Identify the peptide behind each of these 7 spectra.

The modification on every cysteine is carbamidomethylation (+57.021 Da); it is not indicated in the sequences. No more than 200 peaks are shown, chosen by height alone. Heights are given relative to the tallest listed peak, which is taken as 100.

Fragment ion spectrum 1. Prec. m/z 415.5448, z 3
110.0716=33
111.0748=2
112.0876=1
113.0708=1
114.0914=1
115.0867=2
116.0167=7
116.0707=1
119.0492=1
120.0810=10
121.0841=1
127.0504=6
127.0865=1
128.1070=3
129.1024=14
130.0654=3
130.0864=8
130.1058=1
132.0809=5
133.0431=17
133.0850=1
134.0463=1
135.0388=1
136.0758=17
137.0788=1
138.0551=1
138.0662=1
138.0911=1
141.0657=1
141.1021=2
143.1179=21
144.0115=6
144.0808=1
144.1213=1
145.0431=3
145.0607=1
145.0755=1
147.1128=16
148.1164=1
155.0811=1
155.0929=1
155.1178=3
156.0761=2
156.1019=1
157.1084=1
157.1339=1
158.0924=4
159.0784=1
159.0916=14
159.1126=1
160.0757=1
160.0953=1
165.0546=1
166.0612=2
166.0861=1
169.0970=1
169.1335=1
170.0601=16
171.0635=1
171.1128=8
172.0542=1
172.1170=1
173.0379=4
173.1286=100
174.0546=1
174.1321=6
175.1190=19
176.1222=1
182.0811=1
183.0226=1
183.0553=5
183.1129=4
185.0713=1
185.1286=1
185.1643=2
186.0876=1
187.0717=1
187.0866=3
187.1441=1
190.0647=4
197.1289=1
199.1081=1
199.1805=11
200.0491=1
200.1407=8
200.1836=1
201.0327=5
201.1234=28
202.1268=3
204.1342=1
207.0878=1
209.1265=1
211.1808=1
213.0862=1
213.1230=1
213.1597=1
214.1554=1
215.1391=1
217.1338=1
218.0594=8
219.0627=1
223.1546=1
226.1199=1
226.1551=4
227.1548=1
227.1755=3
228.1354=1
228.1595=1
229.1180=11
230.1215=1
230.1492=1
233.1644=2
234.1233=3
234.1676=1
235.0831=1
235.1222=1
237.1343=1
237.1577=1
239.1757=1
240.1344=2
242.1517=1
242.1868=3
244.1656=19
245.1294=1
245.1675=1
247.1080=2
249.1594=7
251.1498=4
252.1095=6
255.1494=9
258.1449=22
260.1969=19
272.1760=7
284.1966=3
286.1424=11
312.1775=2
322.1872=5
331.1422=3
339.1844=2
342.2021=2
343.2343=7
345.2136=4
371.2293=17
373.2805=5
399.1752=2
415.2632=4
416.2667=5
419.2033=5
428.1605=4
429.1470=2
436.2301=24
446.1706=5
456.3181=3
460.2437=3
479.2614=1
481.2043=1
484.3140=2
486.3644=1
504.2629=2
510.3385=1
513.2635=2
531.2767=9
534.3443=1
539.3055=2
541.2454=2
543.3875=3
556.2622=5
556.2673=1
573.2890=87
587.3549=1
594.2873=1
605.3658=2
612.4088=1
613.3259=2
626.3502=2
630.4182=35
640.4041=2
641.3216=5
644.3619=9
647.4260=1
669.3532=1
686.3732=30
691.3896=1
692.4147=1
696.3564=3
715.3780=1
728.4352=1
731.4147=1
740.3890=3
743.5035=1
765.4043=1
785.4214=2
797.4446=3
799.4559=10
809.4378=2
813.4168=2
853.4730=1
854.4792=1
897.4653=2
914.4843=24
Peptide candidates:
1. CGIDLIHNFR (prob. 99%)
Formula: C54H85N17O15S | Theoretical neutral mass: 1243.6132 Da | Precursor mass error: -0.5 ppm | Explained intensity: 33% | Order not shown by the fragments: C1-G2
Peaks accounted for: 110.0716 -> H immonium, 111.0748 -> H immonium M+1, 112.0876 -> R-NH3 immonium, 120.0810 -> F immonium, 121.0841 -> F immonium M+1, 133.0431 -> a1, 134.0463 -> a1 M+1, 157.1084 -> y1-H2O, 158.0924 -> y1-NH3, 175.1190 -> y1, 176.1222 -> y1 M+1, 190.0647 -> a2, 200.0491 -> b2-H2O, 218.0594 -> b2, 219.0627 -> b2 M+1, 286.1424 -> GID internal, 322.1872 -> y2, 331.1422 -> b3, 342.2021 -> IDL internal, 399.1752 -> HNF internal, 419.2033 -> y3-NH3, 428.1605 -> b4-H2O, 436.2301 -> y3, 446.1706 -> b4, 479.2614 -> DLIH internal, 541.2454 -> b5-H2O, 556.2622 -> y4-NH3, 573.2890 -> y4, 669.3532 -> y5-NH3, 686.3732 -> y5, 799.4559 -> y6, 897.4653 -> y7-NH3, 914.4843 -> y7

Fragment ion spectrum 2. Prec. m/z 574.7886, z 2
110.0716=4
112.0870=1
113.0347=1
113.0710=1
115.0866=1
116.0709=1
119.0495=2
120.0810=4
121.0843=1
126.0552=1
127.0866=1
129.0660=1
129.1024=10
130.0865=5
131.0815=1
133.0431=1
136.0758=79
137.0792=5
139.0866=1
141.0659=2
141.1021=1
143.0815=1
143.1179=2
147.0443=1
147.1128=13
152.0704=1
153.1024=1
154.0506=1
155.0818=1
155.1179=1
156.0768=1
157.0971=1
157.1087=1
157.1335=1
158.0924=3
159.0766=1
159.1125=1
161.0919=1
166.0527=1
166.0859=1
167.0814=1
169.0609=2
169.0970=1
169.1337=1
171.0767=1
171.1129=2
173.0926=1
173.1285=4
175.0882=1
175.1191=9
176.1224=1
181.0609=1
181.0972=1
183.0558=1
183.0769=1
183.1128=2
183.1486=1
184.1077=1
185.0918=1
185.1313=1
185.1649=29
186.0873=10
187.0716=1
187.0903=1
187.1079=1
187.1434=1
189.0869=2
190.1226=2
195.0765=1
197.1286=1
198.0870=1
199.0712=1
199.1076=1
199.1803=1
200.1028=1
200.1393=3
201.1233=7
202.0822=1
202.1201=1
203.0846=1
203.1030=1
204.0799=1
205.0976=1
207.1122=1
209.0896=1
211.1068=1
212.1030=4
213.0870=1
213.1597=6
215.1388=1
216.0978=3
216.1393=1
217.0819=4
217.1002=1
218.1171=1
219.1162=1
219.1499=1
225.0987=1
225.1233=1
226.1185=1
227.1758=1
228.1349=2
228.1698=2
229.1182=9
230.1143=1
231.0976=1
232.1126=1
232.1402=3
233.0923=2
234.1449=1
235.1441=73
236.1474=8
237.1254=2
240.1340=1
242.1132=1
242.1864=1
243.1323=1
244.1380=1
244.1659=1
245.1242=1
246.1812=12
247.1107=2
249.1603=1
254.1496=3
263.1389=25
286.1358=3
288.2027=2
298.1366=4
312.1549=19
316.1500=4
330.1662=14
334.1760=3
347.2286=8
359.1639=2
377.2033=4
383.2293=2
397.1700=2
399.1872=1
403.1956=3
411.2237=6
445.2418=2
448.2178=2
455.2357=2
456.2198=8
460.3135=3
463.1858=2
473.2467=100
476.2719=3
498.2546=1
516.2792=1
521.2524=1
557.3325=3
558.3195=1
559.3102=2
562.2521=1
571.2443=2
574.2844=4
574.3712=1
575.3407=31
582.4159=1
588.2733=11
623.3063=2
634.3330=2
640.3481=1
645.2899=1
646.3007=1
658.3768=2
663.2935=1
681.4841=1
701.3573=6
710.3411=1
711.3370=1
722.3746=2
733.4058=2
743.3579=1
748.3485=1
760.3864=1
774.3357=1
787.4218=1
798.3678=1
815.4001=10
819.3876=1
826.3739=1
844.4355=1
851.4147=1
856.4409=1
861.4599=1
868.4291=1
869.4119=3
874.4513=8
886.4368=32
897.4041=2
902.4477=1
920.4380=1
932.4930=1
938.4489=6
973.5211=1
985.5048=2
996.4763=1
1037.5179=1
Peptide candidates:
1. YVANIDPNSR (prob. 99%)
Formula: C49H77N15O17 | Theoretical neutral mass: 1147.5622 Da | Precursor mass error: +0.4 ppm | Explained intensity: 57% | Order not shown by the fragments: P7-S9
Peaks accounted for: 112.0870 -> R-NH3 immonium, 136.0758 -> Y immonium, 137.0792 -> Y immonium M+1, 143.1179 -> VA-CO internal, 157.1087 -> y1-H2O, 158.0924 -> y1-NH3, 171.1129 -> VA internal, 175.1191 -> y1, 176.1224 -> y1 M+1, 184.1077 -> PN-CO internal, 185.0918 -> DP-CO internal, 186.0873 -> AN internal, 187.0903 -> AN internal M+1, 200.1393 -> NI-CO internal, 201.1233 -> ID-CO internal, 202.0822 -> NS internal, 212.1030 -> PN internal, 213.0870 -> DP internal, 228.1349 -> NI internal, 229.1182 -> ID internal, 235.1441 -> a2, 236.1474 -> a2 M+1, 244.1380 -> y2-H2O, 263.1389 -> b2, 334.1760 -> b3, 359.1639 -> y3-NH3, 448.2178 -> b4, 455.2357 -> y4-H2O, 456.2198 -> y4-NH3, 473.2467 -> y4, 571.2443 -> y5-NH3, 588.2733 -> y5, 701.3573 -> y6, 798.3678 -> y7-NH3, 815.4001 -> y7, 868.4291 -> y8-H2O, 869.4119 -> b8-H2O, 886.4368 -> y8, 985.5048 -> y9

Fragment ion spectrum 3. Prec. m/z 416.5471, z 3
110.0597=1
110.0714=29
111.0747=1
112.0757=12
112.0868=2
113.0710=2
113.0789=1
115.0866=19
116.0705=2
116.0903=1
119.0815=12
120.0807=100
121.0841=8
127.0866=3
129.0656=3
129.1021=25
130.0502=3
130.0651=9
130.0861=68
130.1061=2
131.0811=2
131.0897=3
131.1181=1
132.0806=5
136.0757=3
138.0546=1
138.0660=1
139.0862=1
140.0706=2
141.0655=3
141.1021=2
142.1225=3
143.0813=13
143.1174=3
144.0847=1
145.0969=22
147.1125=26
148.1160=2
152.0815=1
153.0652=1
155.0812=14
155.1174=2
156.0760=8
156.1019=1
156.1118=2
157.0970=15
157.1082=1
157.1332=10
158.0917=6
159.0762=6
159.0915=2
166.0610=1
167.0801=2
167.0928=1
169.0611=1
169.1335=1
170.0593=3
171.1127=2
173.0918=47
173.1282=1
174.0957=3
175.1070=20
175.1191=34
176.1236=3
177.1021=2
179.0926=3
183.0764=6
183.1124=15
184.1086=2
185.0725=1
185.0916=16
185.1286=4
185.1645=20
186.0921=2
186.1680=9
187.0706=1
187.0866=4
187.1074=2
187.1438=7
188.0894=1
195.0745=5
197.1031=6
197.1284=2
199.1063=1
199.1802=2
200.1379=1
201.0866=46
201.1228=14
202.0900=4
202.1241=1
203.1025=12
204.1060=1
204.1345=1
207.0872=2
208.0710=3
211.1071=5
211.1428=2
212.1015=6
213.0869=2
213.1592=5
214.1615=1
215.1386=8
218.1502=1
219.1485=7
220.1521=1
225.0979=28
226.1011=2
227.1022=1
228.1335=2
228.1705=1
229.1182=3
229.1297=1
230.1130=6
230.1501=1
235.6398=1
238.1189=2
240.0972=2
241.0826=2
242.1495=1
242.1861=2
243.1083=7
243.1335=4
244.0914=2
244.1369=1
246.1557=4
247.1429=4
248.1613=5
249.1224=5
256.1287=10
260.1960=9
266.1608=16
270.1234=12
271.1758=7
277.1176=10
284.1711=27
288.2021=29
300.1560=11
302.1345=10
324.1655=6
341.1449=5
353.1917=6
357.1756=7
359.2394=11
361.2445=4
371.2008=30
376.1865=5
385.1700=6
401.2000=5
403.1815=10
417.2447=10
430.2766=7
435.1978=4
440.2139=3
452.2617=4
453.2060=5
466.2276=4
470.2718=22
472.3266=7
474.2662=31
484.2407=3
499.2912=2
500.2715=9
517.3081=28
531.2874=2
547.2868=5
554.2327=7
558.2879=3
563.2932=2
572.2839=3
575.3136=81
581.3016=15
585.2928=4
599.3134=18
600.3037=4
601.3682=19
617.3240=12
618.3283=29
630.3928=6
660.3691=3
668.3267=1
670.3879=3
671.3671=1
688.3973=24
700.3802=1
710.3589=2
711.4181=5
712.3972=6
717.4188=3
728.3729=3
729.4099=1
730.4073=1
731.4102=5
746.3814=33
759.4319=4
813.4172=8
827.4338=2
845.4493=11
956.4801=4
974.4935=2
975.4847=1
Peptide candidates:
1. TTAEVFEVSHK (prob. 99%)
Formula: C55H86N14O19 | Theoretical neutral mass: 1246.6194 Da | Precursor mass error: +0.1 ppm | Explained intensity: 36% | Order not shown by the fragments: none
Peaks accounted for: 110.0714 -> H immonium, 111.0747 -> H immonium M+1, 120.0807 -> F immonium, 121.0841 -> F immonium M+1, 129.1021 -> y1-H2O, 130.0861 -> y1-NH3, 131.0897 -> y1-NH3 M+1, 147.1125 -> y1, 148.1160 -> y1 M+1, 175.1070 -> a2, 177.1021 -> y3-H2O²⁺, 185.0916 -> b2-H2O, 203.1025 -> b2, 204.1060 -> b2 M+1, 235.6398 -> y4²⁺, 256.1287 -> b3-H2O, 266.1608 -> y2-H2O, 284.1711 -> y2, 300.1560 -> AEV internal, 302.1345 -> TAE internal, 324.1655 -> VSH internal, 353.1917 -> y3-H2O, 371.2008 -> y3, 376.1865 -> EVF internal, 385.1700 -> b4-H2O, 401.2000 -> TAEV internal, 403.1815 -> b4, 452.2617 -> y4-H2O, 453.2060 -> EVSH internal, 470.2718 -> y4, 484.2407 -> b5-H2O, 581.3016 -> y5-H2O, 599.3134 -> y5, 728.3729 -> y6-H2O, 746.3814 -> y6, 827.4338 -> y7-H2O, 845.4493 -> y7, 956.4801 -> y8-H2O, 974.4935 -> y8

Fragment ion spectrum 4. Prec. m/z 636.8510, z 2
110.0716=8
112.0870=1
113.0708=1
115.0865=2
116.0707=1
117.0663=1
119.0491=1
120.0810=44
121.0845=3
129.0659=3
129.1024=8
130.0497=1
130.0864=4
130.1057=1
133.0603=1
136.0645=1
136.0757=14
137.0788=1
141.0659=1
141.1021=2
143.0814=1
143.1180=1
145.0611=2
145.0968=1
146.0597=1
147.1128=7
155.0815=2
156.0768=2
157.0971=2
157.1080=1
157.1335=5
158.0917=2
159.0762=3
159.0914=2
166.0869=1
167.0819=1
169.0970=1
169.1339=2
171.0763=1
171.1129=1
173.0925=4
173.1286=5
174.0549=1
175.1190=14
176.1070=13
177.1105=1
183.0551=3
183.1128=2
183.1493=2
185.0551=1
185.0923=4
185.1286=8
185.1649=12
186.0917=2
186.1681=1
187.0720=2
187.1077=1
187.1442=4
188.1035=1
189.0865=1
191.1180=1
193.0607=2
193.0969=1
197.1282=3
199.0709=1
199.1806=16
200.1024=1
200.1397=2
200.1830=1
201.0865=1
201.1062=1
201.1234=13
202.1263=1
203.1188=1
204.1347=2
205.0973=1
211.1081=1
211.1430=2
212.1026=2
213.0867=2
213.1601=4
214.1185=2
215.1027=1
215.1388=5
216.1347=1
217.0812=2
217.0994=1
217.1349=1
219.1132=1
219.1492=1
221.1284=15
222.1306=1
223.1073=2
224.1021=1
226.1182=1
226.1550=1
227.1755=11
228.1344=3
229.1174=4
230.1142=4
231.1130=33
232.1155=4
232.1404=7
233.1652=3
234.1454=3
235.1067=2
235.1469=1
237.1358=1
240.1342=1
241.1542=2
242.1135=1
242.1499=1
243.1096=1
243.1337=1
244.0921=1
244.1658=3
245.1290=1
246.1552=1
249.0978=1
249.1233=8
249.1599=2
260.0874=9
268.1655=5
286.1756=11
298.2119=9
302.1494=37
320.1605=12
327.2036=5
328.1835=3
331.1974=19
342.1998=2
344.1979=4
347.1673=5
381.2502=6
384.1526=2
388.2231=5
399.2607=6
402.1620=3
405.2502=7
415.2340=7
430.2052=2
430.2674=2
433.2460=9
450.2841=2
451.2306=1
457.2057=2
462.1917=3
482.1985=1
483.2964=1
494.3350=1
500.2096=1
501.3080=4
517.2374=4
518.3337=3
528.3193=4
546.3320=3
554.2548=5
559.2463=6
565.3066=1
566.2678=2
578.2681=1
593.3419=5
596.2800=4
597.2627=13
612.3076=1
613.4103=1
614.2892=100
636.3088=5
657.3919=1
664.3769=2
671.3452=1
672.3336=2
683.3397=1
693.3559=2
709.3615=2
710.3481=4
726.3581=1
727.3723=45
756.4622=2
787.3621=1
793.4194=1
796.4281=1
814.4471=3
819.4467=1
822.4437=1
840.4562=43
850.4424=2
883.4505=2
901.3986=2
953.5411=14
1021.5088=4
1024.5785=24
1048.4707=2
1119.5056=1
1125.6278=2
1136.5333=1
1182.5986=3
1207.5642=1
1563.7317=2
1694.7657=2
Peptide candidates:
1. TFALLNHLTDK (prob. 98%)
Formula: C58H93N15O17 | Theoretical neutral mass: 1271.6874 Da | Precursor mass error: +0.0 ppm | Explained intensity: 39% | Order not shown by the fragments: T1-F2, N6-D10
Peaks accounted for: 110.0716 -> H immonium, 120.0810 -> F immonium, 121.0845 -> F immonium M+1, 129.1024 -> y1-H2O, 130.0864 -> y1-NH3, 130.1057 -> y1-H2O M+1, 147.1128 -> y1, 221.1284 -> a2, 222.1306 -> a2 M+1, 231.1130 -> b2-H2O, 232.1155 -> b2-H2O M+1, 249.1233 -> b2, 298.2119 -> ALL internal, 302.1494 -> b3-H2O, 320.1605 -> b3, 405.2502 -> a4, 415.2340 -> b4-H2O, 433.2460 -> b4, 518.3337 -> a5, 528.3193 -> b5-H2O, 546.3320 -> b5, 709.3615 -> y6-H2O, 710.3481 -> y6-NH3, 727.3723 -> y6, 822.4437 -> y7-H2O, 840.4562 -> y7, 953.5411 -> y8, 1024.5785 -> y9

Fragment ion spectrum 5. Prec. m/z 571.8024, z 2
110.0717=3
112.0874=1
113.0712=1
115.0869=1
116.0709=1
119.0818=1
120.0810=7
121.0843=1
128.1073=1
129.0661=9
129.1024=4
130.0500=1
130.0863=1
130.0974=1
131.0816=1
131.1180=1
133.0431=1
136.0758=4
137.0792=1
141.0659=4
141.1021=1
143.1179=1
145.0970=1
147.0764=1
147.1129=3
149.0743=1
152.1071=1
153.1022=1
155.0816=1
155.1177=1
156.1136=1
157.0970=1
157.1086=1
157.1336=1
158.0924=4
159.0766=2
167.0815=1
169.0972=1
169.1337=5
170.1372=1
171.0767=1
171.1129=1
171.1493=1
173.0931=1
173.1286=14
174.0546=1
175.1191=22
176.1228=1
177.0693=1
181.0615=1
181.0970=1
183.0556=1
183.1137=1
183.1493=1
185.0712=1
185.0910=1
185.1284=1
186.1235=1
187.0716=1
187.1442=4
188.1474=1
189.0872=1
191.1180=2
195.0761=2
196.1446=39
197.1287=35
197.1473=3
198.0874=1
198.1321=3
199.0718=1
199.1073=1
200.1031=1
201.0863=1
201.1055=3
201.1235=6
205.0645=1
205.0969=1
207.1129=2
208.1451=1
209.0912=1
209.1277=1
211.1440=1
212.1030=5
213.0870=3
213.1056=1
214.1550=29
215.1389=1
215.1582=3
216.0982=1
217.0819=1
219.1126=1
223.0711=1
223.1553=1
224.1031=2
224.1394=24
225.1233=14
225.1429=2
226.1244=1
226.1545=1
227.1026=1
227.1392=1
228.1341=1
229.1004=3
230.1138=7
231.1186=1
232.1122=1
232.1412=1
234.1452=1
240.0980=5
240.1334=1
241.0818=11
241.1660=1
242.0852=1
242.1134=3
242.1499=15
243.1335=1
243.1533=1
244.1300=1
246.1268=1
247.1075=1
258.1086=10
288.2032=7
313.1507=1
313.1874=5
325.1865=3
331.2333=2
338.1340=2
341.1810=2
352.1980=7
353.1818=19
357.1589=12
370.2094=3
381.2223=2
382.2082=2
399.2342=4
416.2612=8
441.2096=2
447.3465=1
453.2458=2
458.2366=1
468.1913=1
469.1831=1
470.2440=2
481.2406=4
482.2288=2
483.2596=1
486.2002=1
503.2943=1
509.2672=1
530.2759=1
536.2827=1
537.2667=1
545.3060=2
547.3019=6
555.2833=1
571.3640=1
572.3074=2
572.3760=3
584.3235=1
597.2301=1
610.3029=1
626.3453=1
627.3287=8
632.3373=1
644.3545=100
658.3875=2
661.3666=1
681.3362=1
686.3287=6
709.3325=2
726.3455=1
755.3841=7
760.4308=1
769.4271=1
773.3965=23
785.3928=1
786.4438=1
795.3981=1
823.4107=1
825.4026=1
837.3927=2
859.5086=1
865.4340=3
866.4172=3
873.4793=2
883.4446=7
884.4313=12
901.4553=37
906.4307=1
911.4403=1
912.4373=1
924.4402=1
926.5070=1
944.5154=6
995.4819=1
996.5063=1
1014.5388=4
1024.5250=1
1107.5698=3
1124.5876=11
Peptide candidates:
1. QLQEPMQIR (prob. 99%)
Formula: C48H83N15O15S | Theoretical neutral mass: 1141.5914 Da | Precursor mass error: -1.0 ppm | Explained intensity: 58% | Order not shown by the fragments: none
Peaks accounted for: 112.0874 -> R-NH3 immonium, 157.1086 -> y1-H2O, 158.0924 -> y1-NH3, 175.1191 -> y1, 176.1228 -> y1 M+1, 199.1073 -> EP-CO internal, 201.1055 -> PM-CO internal, 209.0912 -> EP-H2O internal, 214.1550 -> a2, 215.1582 -> a2 M+1, 224.1394 -> b2-H2O, 225.1233 -> b2-NH3, 225.1429 -> b2-H2O M+1, 226.1244 -> b2-NH3 M+1, 227.1026 -> EP internal, 229.1004 -> PM internal, 230.1138 -> QE-CO internal, 231.1186 -> QE-CO internal M+1, 240.0980 -> QE-H2O internal, 242.1499 -> b2, 243.1533 -> b2 M+1, 258.1086 -> QE internal, 288.2032 -> y2, 352.1980 -> b3-H2O, 353.1818 -> b3-NH3, 357.1589 -> PMQ internal, 370.2094 -> b3, 399.2342 -> y3-NH3, 416.2612 -> y3, 470.2440 -> PMQI internal, 481.2406 -> b4-H2O, 482.2288 -> b4-NH3, 486.2002 -> QEPM internal, 530.2759 -> y4-NH3, 547.3019 -> y4, 627.3287 -> y5-NH3, 644.3545 -> y5, 709.3325 -> b6-H2O, 755.3841 -> y6-H2O, 773.3965 -> y6, 837.3927 -> b7-H2O, 883.4446 -> y7-H2O, 884.4313 -> y7-NH3, 901.4553 -> y7, 1014.5388 -> y8

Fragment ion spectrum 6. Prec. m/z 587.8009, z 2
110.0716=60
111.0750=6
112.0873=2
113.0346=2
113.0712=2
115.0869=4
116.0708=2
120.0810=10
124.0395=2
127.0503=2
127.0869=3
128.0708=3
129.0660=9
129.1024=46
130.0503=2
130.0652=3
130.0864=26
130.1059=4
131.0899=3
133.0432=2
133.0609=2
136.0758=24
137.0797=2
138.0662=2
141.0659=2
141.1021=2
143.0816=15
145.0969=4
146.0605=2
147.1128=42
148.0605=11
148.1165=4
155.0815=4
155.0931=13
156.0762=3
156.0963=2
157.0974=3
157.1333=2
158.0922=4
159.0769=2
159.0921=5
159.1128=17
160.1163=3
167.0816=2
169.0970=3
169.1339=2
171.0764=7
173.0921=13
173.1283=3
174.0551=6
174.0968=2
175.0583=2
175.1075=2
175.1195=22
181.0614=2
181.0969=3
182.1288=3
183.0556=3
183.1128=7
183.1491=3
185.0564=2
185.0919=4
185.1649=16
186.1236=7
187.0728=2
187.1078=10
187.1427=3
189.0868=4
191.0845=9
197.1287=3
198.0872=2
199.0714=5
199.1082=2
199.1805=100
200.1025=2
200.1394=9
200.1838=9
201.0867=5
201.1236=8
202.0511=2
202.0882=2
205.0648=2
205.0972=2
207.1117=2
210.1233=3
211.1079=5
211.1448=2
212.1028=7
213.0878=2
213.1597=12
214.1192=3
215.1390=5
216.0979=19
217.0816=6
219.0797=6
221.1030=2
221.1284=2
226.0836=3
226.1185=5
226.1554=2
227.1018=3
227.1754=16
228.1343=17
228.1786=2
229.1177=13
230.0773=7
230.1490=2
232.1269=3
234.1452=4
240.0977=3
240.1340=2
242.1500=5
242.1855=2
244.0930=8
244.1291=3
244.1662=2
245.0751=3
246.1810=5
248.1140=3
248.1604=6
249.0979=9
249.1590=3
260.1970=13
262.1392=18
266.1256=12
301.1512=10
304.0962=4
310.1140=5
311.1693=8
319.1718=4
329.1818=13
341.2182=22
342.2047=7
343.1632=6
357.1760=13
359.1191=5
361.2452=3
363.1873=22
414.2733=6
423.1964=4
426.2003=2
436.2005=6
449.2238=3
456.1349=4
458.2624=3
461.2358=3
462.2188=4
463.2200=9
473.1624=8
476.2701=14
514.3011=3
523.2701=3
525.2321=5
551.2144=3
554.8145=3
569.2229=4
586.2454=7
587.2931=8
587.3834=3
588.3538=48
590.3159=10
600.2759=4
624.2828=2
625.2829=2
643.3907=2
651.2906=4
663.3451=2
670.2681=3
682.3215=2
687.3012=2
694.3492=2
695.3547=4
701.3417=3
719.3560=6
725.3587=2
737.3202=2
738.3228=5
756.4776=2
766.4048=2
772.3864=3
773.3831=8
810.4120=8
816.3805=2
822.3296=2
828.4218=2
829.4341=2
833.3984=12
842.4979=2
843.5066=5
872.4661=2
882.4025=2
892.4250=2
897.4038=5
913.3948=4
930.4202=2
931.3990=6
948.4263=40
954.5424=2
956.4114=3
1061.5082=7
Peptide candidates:
1. LIDNENLTDK (prob. 99%)
Formula: C49H83N13O20 | Theoretical neutral mass: 1173.5877 Da | Precursor mass error: -0.4 ppm | Explained intensity: 34% | Order not shown by the fragments: none
Peaks accounted for: 129.1024 -> y1-H2O, 130.0864 -> y1-NH3, 131.0899 -> y1-NH3 M+1, 147.1128 -> y1, 148.1165 -> y1 M+1, 199.1805 -> a2, 200.1838 -> a2 M+1, 227.1754 -> b2, 228.1786 -> b2 M+1, 244.1291 -> y2-H2O, 262.1392 -> y2, 311.1693 -> NLT-H2O internal, 329.1818 -> NLT internal, 342.2047 -> b3, 343.1632 -> IDN internal, 357.1760 -> ENL internal, 359.1191 -> DNE internal, 363.1873 -> y3, 458.2624 -> y4-H2O, 473.1624 -> DNEN internal, 476.2701 -> y4, 590.3159 -> y5, 701.3417 -> y6-H2O, 719.3560 -> y6, 816.3805 -> y7-NH3, 833.3984 -> y7, 930.4202 -> y8-H2O, 931.3990 -> y8-NH3, 948.4263 -> y8, 1061.5082 -> y9

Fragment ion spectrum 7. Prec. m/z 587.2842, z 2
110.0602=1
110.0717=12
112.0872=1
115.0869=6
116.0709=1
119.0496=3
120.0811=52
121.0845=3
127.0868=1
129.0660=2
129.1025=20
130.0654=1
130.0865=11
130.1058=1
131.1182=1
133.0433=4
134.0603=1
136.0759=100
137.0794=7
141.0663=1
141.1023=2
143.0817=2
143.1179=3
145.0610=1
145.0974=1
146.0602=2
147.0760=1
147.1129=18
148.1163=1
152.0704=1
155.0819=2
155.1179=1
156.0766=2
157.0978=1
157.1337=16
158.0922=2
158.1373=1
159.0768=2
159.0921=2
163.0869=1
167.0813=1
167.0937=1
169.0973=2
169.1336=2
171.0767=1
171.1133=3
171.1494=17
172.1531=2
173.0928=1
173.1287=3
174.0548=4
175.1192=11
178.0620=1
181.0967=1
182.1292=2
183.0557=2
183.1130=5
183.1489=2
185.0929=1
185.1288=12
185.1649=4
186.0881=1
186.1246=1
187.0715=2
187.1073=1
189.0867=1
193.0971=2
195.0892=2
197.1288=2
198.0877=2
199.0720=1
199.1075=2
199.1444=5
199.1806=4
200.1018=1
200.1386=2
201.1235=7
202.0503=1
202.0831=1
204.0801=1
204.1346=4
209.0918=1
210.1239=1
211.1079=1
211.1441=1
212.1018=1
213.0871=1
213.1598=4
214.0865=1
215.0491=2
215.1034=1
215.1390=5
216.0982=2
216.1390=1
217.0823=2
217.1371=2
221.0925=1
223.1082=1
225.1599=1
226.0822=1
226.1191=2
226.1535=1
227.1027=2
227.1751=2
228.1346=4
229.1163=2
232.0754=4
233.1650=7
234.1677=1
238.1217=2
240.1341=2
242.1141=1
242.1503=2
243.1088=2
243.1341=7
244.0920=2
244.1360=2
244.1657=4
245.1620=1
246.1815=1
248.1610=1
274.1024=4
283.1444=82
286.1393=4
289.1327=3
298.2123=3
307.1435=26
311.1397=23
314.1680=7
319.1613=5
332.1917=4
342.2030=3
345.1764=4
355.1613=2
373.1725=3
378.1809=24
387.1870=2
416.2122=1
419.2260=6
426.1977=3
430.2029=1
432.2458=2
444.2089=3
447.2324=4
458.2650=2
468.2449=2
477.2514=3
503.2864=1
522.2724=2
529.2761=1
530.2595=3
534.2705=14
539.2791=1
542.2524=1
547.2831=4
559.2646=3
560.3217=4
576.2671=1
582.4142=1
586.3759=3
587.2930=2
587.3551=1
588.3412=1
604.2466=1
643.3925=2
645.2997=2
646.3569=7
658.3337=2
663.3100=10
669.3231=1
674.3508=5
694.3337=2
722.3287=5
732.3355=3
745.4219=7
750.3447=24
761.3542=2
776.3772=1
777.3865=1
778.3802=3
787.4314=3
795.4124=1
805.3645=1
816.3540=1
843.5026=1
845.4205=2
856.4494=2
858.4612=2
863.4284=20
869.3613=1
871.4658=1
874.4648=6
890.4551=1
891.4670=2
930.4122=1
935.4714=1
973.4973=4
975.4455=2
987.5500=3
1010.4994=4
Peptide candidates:
1. YFLSEGVACK (prob. 99%)
Formula: C53H80N12O16S | Theoretical neutral mass: 1172.5536 Da | Precursor mass error: +0.2 ppm | Explained intensity: 56% | Order not shown by the fragments: none
Peaks accounted for: 120.0811 -> F immonium, 121.0845 -> F immonium M+1, 129.1025 -> y1-H2O, 130.0865 -> y1-NH3, 130.1058 -> y1-H2O M+1, 133.0433 -> C(cam) immonium, 136.0759 -> Y immonium, 137.0794 -> Y immonium M+1, 143.1179 -> VA-CO internal, 147.1129 -> y1, 148.1163 -> y1 M+1, 157.0978 -> GV internal, 159.0768 -> EG-CO internal, 171.1133 -> VA internal, 173.1287 -> LS-CO internal, 183.1130 -> LS-H2O internal, 187.0715 -> EG internal, 189.0867 -> SE-CO internal, 199.0720 -> SE-H2O internal, 201.1235 -> LS internal, 204.0801 -> AC-CO internal, 217.0823 -> SE internal, 228.1346 -> GVA internal, 232.0754 -> AC internal, 274.1024 -> SEG internal, 283.1444 -> a2, 286.1393 -> EGV internal, 289.1327 -> y2-H2O, 307.1435 -> y2, 311.1397 -> b2, 373.1725 -> SEGV internal, 378.1809 -> y3, 387.1870 -> LSEG internal, 477.2514 -> y4, 534.2705 -> y5, 645.2997 -> y6-H2O, 663.3100 -> y6, 732.3355 -> y7-H2O, 750.3447 -> y7, 778.3802 -> b7-H2O, 845.4205 -> y8-H2O, 863.4284 -> y8, 1010.4994 -> y9

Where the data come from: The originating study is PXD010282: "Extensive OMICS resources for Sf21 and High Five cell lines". Species listed for the study: Spodoptera frugiperda and Trichoplusia ni. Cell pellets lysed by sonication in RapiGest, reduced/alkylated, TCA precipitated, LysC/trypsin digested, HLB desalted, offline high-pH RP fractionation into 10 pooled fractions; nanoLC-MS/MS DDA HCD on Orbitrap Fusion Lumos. Digestion protease: trypsin. Peaks come from MaxQuant's processed lists, in which most multiply charged fragments are given as 1+.